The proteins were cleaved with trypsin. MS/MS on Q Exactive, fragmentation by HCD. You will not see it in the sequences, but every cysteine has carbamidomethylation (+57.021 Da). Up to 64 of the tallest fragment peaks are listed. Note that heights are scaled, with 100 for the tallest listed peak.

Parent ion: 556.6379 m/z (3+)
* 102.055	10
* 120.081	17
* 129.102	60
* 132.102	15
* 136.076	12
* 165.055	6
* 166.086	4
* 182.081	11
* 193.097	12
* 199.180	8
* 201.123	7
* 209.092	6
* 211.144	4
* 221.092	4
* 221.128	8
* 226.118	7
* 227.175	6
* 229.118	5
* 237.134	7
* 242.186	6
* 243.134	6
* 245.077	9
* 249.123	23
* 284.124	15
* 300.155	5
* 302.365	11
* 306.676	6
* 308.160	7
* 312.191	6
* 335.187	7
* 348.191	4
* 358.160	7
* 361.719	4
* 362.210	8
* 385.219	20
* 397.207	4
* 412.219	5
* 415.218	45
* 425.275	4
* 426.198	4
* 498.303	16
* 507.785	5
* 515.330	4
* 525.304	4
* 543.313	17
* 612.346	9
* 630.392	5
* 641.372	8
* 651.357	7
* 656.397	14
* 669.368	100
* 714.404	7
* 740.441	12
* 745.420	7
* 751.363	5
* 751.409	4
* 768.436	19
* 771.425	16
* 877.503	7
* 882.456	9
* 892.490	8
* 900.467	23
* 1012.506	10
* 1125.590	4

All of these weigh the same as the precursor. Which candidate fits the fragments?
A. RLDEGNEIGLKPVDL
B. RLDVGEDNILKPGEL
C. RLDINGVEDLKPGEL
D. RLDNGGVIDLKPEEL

C, i.e. RLDINGVEDLKPGEL. Matches (b and y ions) = 2 for A, 7 for B, 15 for C and 2 for D.

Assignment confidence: secure
Labelled peaks: y1 = 132.102, y4 = 415.218, y5 = 543.313, y6 = 656.397, y7 = 771.425, y8 = 900.467, b3 = 385.219, b4 = 498.303, b5 = 612.346, b5²⁺ = 306.676, b6 = 669.368, b6²⁺ = 335.187, b7 = 768.436, b9 = 1012.506, b10 = 1125.590, y2-H2O = 243.134, y3-H2O = 300.155, y4-H2O = 397.207, y5-H2O = 525.304, y8-H2O = 882.456, b6-H2O = 651.357, b7-NH3 = 751.409, a6 = 641.372, a7 = 740.441, internal-LD-CO = 201.123, internal-LD = 229.118, internal-LK = 242.186, internal-ED = 245.077, internal-PGE = 284.124, internal-EDL = 358.160, internal-KPGE = 412.219, Imm-E = 102.055